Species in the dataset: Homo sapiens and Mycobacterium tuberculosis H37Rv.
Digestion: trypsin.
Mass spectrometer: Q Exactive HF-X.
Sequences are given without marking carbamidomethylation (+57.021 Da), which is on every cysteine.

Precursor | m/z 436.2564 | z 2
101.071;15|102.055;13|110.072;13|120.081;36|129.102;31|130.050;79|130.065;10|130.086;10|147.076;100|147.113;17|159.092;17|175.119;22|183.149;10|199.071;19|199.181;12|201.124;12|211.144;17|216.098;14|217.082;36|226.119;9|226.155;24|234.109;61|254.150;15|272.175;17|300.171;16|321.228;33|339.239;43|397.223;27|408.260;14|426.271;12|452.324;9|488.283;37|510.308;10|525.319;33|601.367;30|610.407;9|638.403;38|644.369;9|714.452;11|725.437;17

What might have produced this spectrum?
KPIWLSQ [very strong, 98%]

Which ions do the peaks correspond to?
101.07 is Imm-Q; 130.05 is y1-NH3; 147.08 is y1; 159.09 is Imm-W; 183.15 is int. PI-CO; 201.12 is int. LS; 211.14 is int. PI; 216.10 is y2-H2O; 217.08 is y2-NH3; 226.16 is b2; 234.11 is y2; 272.18 is int. IW-CO; 300.17 is int. IW; 321.23 is b3-H2O; 339.24 is b3; 397.22 is int. PIW; 510.31 is int. PIWL; 525.32 is b4; 610.41 is a5; 638.40 is b5; 725.44 is b6

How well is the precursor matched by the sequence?
Error in ppm: +2.2 (calculated m/z 436.2554).